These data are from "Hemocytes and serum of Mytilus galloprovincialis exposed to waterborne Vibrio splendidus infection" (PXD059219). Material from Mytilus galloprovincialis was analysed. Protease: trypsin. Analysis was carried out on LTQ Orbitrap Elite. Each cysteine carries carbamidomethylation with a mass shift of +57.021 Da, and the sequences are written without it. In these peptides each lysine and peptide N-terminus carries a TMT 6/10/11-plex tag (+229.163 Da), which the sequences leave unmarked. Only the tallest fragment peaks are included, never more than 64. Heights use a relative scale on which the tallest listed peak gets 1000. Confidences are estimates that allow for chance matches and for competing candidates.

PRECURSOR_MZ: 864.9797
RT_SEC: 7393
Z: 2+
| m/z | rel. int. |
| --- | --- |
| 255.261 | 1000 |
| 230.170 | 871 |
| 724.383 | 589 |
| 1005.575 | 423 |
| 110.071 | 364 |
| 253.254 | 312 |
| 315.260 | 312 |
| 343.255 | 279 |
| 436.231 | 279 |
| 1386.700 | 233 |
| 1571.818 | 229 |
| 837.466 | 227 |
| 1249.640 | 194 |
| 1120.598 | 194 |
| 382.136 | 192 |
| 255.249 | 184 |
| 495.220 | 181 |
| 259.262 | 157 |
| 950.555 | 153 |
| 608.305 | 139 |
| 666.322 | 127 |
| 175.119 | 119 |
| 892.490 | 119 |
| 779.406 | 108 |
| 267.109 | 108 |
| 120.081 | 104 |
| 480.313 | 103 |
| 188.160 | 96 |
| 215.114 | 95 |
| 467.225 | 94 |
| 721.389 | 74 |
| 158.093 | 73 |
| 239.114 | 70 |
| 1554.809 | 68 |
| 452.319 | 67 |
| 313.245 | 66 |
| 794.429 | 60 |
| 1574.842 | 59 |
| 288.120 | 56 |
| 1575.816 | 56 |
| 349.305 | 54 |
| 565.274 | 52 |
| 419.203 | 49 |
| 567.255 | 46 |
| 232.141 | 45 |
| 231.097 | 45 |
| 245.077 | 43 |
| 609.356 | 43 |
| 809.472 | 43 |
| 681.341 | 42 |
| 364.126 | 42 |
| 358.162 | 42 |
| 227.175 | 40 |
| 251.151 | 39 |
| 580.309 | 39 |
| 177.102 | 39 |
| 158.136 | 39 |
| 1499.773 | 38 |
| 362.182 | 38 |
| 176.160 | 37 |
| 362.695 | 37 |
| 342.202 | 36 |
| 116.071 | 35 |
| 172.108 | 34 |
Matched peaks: 230.170 [intact tag], 724.383 [b4+], 1005.575 [y9+], 110.071 [imm H], 315.260 [a1+], 343.255 [b1+], 436.231 [y4+], 1386.700 [y12+], 837.466 [b5+], 1249.640 [y11+], 1120.598 [y10+], 382.136 [int. HED], 495.220 [int. HEDI], 950.555 [b6+], 666.322 [y6+], 175.119 [y1+], 892.490 [y8+], 779.406 [y7+], 267.109 [int. HE], 120.081 [imm F], 480.313 [b2+], 215.114 [y2-NH3+], 158.093 [y1-NH3+], 239.114 [int. HE-CO], 452.319 [a2+], 288.120 [int. TEG], 565.274 [y5+], 419.203 [y4-NH3+], 232.141 [y2+], 231.097 [int. TE], 245.077 [int. ED], 609.356 [b3+], 809.472 [a5+], 364.126 [int. HED-H2O], 358.162 [int. EDI], 227.175 [int. IL], 362.182 [y3-NH3+], 342.202 [int. DIL]
Call: LHEDILITEGFGR, probability 99%
Modified residues: only the fixed ones
Elemental formula: C75[13C]4H126N19[15N]O23
Calculated monoisotopic mass: 1727.9409 Da
Mass error: +2.3 ppm
Explained intensity: 67%
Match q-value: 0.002
Protein match: Retinol-binding protein 4 (MGAL_10B023796, A0A8B6BQI5)